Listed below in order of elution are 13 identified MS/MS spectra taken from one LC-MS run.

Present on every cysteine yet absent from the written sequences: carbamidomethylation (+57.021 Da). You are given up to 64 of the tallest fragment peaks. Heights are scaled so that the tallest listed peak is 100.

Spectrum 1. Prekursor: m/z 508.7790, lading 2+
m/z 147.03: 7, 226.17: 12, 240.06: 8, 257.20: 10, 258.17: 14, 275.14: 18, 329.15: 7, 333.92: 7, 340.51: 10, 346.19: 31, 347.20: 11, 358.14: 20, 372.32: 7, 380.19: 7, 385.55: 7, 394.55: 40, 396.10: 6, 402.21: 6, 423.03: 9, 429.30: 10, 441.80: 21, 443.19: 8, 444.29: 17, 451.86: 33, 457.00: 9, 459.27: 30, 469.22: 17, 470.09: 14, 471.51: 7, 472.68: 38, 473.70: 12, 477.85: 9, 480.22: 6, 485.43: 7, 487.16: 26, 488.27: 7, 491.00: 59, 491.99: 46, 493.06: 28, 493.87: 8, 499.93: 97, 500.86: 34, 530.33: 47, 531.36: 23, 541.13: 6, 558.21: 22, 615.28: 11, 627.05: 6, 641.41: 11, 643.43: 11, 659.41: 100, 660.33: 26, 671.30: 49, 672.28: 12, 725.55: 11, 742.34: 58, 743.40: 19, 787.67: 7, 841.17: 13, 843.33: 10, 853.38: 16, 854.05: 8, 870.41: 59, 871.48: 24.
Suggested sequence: GGDKEALAQK
Assignment confidence: 99%
Cleavages seen: 9 of 9
Annotated peaks: 147.03 is y1, 275.14 is y2, 346.19 is y3, 459.27 is y4, 530.33 is y5, 659.41 is y6, 394.55 is y7²⁺, 451.86 is y8²⁺, 480.22 is y9²⁺, 358.14 is b4, 487.16 is b5, 558.21 is b6, 671.30 is b7, 742.34 is b8, 870.41 is b9, 329.15 is y3-NH3, 469.22 is b5-H2O, 541.13 is b6-NH3, 853.38 is b9-NH3, 499.93 is precursor-H2O²⁺, 488.27 is b5+i, 531.36 is y5+i, 660.33 is y6+i, 672.28 is b7+i, 743.40 is b8+i, 871.48 is b9+i

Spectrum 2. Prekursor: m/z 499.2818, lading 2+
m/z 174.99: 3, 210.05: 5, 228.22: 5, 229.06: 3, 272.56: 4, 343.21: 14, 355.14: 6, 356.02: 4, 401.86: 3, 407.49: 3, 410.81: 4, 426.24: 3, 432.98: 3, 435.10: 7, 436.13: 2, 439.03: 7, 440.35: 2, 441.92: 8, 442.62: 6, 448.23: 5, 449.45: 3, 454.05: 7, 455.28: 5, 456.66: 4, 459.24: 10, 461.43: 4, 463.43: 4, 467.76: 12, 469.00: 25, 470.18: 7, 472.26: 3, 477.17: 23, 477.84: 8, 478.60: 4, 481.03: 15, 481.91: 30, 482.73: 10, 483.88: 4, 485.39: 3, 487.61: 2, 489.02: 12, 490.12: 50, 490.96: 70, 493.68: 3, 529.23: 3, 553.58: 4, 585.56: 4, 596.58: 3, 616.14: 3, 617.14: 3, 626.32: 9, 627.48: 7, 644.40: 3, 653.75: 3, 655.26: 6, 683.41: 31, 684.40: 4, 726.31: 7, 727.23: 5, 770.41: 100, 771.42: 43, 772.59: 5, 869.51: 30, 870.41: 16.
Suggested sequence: KVSGPGEAPR
Assignment confidence: 99%
Cleavages seen: 9 of 9
Annotated peaks: 174.99 is y1, 343.21 is y3, 472.26 is y4, 529.23 is y5, 626.32 is y6, 683.41 is y7, 770.41 is y8, 869.51 is y9, 228.22 is b2, 655.26 is b7, 726.31 is b8, 355.14 is b4-NH3, 490.12 is precursor-H2O²⁺, 684.40 is y7+i, 771.42 is y8+i, 870.41 is y9+i

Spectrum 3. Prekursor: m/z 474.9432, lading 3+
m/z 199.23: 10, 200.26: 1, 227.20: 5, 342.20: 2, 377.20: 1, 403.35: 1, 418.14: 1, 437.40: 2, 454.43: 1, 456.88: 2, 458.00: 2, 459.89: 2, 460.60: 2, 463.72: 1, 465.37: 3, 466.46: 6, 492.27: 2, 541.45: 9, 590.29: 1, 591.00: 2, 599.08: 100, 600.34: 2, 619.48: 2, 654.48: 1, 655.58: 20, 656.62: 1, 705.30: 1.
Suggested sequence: LLDYLKGKDTTR
Assignment confidence: 99%
Cleavages seen: 5 of 11
Annotated peaks: 459.89 is y8²⁺, 541.45 is y9²⁺, 599.08 is y10²⁺, 655.58 is y11²⁺, 227.20 is b2, 342.20 is b3, 466.46 is b8²⁺, 199.23 is a2

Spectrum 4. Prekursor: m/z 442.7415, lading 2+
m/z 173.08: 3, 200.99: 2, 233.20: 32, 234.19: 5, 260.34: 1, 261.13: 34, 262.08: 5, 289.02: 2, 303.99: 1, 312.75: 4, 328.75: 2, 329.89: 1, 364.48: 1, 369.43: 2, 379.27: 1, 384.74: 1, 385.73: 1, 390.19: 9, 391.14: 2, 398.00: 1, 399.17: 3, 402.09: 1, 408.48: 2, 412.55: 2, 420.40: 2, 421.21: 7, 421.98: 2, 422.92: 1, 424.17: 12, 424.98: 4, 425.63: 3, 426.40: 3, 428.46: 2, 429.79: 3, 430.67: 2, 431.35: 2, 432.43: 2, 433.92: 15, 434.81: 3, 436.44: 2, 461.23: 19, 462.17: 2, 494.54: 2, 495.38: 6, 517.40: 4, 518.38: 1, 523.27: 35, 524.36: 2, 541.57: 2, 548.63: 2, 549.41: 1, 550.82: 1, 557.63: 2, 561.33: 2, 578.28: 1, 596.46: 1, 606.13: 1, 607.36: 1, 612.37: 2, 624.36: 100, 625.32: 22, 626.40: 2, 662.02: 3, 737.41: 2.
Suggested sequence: FLYATNR
Assignment confidence: 98%
Cleavages seen: 4 of 6
Annotated peaks: 289.02 is y2, 390.19 is y3, 461.23 is y4, 624.36 is y5, 312.75 is y5²⁺, 261.13 is b2, 424.17 is b3, 495.38 is b4, 233.20 is a2, 433.92 is precursor-H2O²⁺, 391.14 is y3+i, 424.98 is b3+i, 462.17 is y4+i, 625.32 is y5+i

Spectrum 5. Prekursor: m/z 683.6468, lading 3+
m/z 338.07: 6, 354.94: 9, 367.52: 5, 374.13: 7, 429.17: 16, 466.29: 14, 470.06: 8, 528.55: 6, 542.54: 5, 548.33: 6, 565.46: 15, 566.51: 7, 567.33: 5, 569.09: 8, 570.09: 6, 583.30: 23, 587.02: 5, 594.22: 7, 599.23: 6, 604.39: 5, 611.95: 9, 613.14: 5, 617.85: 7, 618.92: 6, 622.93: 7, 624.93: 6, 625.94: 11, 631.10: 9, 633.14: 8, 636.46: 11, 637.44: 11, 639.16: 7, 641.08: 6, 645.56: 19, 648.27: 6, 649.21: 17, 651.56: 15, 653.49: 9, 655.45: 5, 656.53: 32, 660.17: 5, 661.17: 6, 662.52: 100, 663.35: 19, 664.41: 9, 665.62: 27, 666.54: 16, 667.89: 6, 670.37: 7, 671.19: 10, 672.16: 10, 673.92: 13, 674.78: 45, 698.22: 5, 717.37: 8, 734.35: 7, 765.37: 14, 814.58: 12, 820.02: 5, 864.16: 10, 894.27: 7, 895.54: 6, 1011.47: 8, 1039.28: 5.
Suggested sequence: DTDRDNFM[Oxidation]SGEEAVKYR
Assignment confidence: 99%
Cleavages seen: 10 of 16
Annotated peaks: 338.07 is y2, 466.29 is y3, 565.46 is y4, 636.46 is y5, 765.37 is y6, 611.95 is y15³⁺, 645.56 is y16³⁺, 717.37 is b6, 1011.47 is b8, 625.94 is b16³⁺, 548.33 is y4-NH3, 566.51 is y4+i

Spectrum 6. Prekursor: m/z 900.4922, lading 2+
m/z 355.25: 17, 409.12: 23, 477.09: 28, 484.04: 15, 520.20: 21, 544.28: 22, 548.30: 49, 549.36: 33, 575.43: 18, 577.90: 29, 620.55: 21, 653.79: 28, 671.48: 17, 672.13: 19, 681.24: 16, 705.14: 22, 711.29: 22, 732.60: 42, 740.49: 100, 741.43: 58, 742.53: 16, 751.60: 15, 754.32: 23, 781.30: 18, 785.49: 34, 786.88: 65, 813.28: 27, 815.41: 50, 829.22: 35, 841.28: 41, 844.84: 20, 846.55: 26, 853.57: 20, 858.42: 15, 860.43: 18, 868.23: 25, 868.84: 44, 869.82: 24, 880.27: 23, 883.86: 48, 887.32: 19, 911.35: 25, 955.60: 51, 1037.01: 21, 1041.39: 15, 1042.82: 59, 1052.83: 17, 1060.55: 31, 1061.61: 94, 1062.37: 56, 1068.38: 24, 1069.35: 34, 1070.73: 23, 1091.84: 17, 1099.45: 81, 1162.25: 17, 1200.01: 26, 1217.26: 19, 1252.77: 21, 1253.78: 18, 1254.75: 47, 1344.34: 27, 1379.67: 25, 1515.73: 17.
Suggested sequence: GGGPAHAAILSQPPGSVAGR
Assignment confidence: 90%
Cleavages seen: 8 of 19
Annotated peaks: 740.49 is y8, 868.84 is y9, 955.60 is y10, 1252.77 is y13, 815.41 is y17²⁺, 477.09 is b6, 548.30 is b7, 732.60 is b9, 1060.55 is b12, 1254.75 is b14, 520.20 is a7, 741.43 is y8+i, 869.82 is y9+i, 1253.78 is y13+i

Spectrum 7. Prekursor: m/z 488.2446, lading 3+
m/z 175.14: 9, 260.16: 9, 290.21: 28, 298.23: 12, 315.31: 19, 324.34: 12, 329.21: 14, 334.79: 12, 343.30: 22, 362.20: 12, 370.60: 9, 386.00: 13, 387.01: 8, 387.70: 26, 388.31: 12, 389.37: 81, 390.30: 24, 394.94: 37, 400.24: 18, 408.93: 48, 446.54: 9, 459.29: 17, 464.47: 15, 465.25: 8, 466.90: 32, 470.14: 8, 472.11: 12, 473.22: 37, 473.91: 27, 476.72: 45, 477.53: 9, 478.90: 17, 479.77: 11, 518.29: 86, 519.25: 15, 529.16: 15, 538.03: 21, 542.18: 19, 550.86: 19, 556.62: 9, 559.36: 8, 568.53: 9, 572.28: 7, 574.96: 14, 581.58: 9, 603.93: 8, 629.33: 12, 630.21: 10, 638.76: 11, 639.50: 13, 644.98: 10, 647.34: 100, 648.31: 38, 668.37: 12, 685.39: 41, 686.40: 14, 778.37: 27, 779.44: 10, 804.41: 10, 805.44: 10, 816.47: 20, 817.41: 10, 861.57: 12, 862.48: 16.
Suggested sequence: WKQELMEEVDR
Assignment confidence: 99%
Cleavages seen: 9 of 10
Annotated peaks: 175.14 is y1, 290.21 is y2, 389.37 is y3, 518.29 is y4, 647.34 is y5, 324.34 is y5²⁺, 778.37 is y6, 446.54 is y7²⁺, 574.96 is y9²⁺, 638.76 is y10²⁺, 572.28 is b4, 685.39 is b5, 343.30 is b5²⁺, 816.47 is b6, 408.93 is b6²⁺, 473.22 is b7²⁺, 538.03 is b8²⁺, 644.98 is b10²⁺, 298.23 is b2-NH3, 315.31 is b2 or y5-H2O²⁺, 390.30 is y3+i, 519.25 is y4+i, 648.31 is y5+i, 686.40 is b5+i, 779.44 is y6+i, 817.41 is b6+i

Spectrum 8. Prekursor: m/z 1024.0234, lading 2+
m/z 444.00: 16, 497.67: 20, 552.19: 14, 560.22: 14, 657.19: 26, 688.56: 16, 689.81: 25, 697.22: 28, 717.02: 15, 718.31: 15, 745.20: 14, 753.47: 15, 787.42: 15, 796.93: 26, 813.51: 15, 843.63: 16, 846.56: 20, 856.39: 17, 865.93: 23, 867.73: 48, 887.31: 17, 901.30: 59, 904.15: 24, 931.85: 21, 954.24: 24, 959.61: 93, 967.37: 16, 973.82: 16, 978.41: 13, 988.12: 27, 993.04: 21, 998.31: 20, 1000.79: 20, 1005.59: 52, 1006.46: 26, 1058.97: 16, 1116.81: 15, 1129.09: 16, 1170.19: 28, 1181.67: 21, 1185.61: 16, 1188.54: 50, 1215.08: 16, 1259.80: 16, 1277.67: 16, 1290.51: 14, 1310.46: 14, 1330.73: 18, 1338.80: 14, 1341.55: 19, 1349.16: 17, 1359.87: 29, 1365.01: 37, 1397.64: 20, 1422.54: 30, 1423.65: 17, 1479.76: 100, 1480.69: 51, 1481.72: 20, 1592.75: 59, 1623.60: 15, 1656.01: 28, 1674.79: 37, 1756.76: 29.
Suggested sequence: GALGGVLGSM[Oxidation]GTENVQGEVQK
Assignment confidence: 99%
Cleavages seen: 9 of 20
Annotated peaks: 560.22 is y5, 688.56 is y6, 787.42 is y7, 901.30 is y8, 1188.54 is y11, 1422.54 is y13, 1479.76 is y14, 1592.75 is y15, 796.93 is y15²⁺, 846.56 is y16²⁺, 1674.79 is y16-NH3, 1341.55 is b15-H2O, 1423.65 is y13+i, 1480.69 is y14+i

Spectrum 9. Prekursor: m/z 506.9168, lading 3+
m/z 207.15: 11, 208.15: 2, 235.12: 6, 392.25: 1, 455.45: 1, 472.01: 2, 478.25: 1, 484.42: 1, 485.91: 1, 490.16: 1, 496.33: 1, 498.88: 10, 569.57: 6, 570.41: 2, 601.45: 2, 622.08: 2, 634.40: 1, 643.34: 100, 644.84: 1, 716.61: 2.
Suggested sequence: SFFDLEKMESASK
Assignment confidence: 99%
Cleavages seen: 3 of 12
Annotated peaks: 569.57 is y10²⁺, 716.61 is y12²⁺, 235.12 is b2, 207.15 is a2

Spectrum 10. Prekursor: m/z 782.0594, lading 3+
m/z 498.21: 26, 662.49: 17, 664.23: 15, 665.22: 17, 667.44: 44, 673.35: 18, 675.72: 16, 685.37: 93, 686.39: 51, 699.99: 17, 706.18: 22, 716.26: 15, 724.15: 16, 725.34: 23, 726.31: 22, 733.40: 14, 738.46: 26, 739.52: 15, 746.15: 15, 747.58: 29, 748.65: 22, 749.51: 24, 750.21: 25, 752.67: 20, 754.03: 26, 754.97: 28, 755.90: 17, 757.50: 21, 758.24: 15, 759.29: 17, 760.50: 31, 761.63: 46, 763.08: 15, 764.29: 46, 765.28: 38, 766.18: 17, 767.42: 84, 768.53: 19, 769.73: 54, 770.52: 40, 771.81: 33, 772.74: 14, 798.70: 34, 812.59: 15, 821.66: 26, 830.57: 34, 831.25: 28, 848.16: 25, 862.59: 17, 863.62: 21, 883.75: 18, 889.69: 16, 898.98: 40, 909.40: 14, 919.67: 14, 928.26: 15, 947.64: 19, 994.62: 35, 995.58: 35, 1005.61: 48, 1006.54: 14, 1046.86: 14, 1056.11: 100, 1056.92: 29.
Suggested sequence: SM[Oxidation]TDQAVWDHYPIVPEKLAQ
Assignment confidence: 90%
Cleavages seen: 6 of 19
Annotated peaks: 685.37 is y6, 994.62 is y9, 798.70 is y13²⁺, 848.16 is y14²⁺, 883.75 is y15²⁺, 947.64 is y16²⁺, 675.72 is b11²⁺, 830.57 is b14²⁺, 686.39 is y6+i

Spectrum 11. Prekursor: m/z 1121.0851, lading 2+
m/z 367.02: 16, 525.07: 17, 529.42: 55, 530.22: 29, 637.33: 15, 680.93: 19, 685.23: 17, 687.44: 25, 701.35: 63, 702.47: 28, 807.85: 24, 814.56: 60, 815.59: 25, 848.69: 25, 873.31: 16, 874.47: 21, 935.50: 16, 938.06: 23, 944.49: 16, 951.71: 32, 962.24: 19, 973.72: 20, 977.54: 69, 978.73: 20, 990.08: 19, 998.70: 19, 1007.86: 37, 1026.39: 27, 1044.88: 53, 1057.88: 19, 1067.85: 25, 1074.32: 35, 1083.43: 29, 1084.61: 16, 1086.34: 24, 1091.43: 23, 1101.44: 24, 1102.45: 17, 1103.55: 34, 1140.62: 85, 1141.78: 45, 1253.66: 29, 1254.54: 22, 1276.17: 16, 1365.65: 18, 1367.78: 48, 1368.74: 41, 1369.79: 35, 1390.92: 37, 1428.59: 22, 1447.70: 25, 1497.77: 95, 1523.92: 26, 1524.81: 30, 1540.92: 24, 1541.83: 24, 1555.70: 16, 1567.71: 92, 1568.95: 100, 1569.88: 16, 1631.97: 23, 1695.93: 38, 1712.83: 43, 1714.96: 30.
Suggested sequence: SANCLKAENIYYIGDLIQR
Assignment confidence: 99%
Cleavages seen: 9 of 18
Annotated peaks: 529.42 is y4, 701.35 is y6, 814.56 is y7, 977.54 is y8, 1140.62 is y9, 1253.66 is y10, 1367.78 is y11, 1567.71 is y13, 1695.93 is y14, 848.69 is y14²⁺, 874.47 is b8, 1101.44 is b10, 1712.83 is b15, 702.47 is y6+i, 815.59 is y7+i, 978.73 is y8+i, 1102.45 is b10+i, 1141.78 is y9+i, 1254.54 is y10+i, 1368.74 is y11+i

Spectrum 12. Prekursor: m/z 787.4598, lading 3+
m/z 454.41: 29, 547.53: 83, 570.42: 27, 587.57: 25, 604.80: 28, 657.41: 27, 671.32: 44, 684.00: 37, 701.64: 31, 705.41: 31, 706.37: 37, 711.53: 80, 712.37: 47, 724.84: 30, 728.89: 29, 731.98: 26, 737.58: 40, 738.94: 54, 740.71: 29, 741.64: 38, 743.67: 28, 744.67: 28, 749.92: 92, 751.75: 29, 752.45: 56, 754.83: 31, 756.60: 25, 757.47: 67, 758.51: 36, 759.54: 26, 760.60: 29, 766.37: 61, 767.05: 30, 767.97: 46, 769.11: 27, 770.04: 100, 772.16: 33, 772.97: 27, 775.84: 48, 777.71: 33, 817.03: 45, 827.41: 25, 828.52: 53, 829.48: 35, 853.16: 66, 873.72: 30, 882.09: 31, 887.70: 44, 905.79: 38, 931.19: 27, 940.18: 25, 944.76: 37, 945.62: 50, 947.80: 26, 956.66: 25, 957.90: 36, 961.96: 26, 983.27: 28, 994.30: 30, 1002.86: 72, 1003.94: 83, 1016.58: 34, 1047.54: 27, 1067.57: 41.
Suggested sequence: LDKDNAAVLLVDHQAGLLSLVR
Assignment confidence: 99%
Cleavages seen: 9 of 21
Annotated peaks: 587.57 is y5, 757.47 is y7, 828.52 is y8, 956.66 is y9, 604.80 is y11²⁺, 817.03 is y15²⁺, 1002.86 is y19²⁺, 657.41 is b6, 827.41 is b8, 767.05 is b14²⁺, 887.70 is b17²⁺, 570.42 is y5-NH3, 758.51 is y7+i, 829.48 is y8+i

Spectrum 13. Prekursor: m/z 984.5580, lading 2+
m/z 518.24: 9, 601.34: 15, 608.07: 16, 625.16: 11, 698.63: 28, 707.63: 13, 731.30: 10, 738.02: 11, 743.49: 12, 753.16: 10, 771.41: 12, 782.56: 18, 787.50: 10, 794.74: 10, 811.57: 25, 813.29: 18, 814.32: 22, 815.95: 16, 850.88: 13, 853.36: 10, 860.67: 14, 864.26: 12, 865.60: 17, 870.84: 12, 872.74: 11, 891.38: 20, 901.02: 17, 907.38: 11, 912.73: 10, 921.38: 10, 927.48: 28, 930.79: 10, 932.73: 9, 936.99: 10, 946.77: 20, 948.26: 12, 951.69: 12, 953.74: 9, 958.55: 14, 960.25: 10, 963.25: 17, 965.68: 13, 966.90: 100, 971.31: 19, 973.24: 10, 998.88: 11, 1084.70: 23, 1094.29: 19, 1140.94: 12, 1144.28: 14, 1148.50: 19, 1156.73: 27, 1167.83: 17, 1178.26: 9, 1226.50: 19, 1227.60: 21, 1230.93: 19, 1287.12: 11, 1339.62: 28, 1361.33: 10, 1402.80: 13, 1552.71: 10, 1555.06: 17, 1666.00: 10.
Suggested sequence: SELIDAIAASADIPKAVAGR
Assignment confidence: 90%
Cleavages seen: 6 of 19
Annotated peaks: 601.34 is y6, 811.57 is y8, 1226.50 is y13, 1339.62 is y14, 813.29 is b8, 971.31 is b10

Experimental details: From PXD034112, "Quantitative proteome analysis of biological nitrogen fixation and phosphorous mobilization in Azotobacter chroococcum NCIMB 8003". Recorded for this sample: organism: Azotobacter chroococcum; strain: NCIMB 8003; material: cells. Enzyme used for proteolysis: trypsin. Instrument: Orbitrap Fusion (fragmentation by CID). Fragments were measured at unit resolution, so match them within 0.5 m/z.